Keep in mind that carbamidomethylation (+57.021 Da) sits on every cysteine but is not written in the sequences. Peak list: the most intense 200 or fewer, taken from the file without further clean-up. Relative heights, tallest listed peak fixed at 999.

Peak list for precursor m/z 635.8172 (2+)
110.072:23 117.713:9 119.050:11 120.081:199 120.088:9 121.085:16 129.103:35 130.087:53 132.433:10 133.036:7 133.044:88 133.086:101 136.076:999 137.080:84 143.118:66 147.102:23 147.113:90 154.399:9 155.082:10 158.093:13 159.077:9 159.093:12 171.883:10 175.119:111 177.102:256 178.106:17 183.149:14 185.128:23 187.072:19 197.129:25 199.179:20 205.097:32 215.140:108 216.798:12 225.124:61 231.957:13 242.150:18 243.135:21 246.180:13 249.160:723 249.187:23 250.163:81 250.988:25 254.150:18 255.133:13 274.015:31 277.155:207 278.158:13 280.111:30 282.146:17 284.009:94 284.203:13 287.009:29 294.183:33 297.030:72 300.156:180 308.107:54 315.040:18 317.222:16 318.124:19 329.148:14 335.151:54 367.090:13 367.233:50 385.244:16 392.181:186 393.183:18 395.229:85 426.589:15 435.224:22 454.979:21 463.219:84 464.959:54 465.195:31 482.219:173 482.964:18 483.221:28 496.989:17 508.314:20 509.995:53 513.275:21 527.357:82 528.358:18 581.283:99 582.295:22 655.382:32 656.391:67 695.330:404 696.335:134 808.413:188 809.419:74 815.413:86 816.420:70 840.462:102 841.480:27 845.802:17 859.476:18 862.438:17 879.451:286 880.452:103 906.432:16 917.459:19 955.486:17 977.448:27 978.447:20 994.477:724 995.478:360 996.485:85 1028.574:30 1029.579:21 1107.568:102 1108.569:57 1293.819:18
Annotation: 175.119 is y1 +R, 335.151 is y2 +C, 482.219 is y3 +F, 581.283 is y4 +V, 695.330 is y5 +N, 808.413 is y6 +L, 879.451 is y7 +A, 994.477 is y8 +D, 1107.568 is y9 +L, 277.155 is b2 +YL, 392.181 is b3 +D, 463.219 is b4 +A, 158.093 is y1-NH3, 318.124 is y2-NH3, 465.195 is y3-NH3, 977.448 is y8-NH3, 249.160 is a2, 435.224 is a4, 159.077 is internal DA-CO, 185.128 is internal AL, 187.072 is internal DA, 280.111 is internal FC-CO, 300.156 is internal LDA, 308.107 is internal FC, 120.081 is imm(F), 133.044 is imm(C(cam)), 136.076 is imm(Y), 121.085 is imm(F) isotope, 137.080 is imm(Y) isotope, 250.163 is a2 isotope, 278.158 is b2 isotope, 393.183 is b3 isotope, 483.221 is y3 isotope, 696.335 is y5 isotope, 809.419 is y6 isotope, 880.452 is y7 isotope, 978.447 is y8-NH3 isotope, 995.478 is y8 isotope, 996.485 is y8 2nd isotope, 1108.569 is y9 isotope
Best match: YLDALNVFCR [very high]
Modifications: only the fixed ones; Chemical formula: C57H87N15O16S; Theoretical neutral mass: 1269.6176 Da; Source protein: Granule associated Rac and RHOG effector protein 1 (GARRE1, O15063); Position in protein: 83-92; Organism: Homo sapiens; Observed mass: 1269.620 Da

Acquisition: Sample species: Homo sapiens. Recorded for this sample: strain: HEK293T; material: cells; method: Q Exactive, data-dependent MS/MS. Digest: trypsin. The data were collected using HCD fragmentation.